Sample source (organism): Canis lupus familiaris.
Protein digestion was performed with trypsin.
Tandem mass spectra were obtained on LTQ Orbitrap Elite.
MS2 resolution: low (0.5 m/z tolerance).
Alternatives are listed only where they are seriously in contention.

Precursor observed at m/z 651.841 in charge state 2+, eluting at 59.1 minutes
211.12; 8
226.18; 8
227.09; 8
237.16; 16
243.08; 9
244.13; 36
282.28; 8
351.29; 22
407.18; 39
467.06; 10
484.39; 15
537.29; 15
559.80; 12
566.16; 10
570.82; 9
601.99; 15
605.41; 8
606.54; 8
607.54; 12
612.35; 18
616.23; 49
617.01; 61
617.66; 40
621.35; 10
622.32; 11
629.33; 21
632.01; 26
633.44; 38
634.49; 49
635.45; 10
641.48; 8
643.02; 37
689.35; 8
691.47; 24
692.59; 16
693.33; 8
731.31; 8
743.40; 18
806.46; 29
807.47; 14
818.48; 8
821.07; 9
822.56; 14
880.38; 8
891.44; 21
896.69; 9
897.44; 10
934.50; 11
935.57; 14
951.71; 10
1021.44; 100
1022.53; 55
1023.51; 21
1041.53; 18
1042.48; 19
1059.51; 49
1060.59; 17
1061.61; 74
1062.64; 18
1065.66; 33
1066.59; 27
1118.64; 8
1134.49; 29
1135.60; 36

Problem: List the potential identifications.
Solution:
- APISQDGNLYPK, 0.99

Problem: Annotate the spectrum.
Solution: y9 1021.44, y9 13C 1022.53, b10 1059.51, y5 634.49, y5-H2O or y11++ 616.23, y3 407.18, precursor-H2O++ 643.02, y2 244.13, y10 1134.49, y7 806.46, y6 691.47, b4-H2O 351.29, b10-NH3 1042.48, b6 612.35, b10-H2O 1041.53, b10 13C 1060.59, y7 13C 807.47, y8 934.50, y5 13C 635.45, y2-H2O 226.18, b3 282.28

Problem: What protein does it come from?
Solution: PDZ domain-containing protein (A0A8C0N9C7), residues 54 to 65; the same sequence is also encoded elsewhere (other genes: 3).

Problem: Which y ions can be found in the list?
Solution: y2, y3, y5, y6, y7, y8, y9 and y10.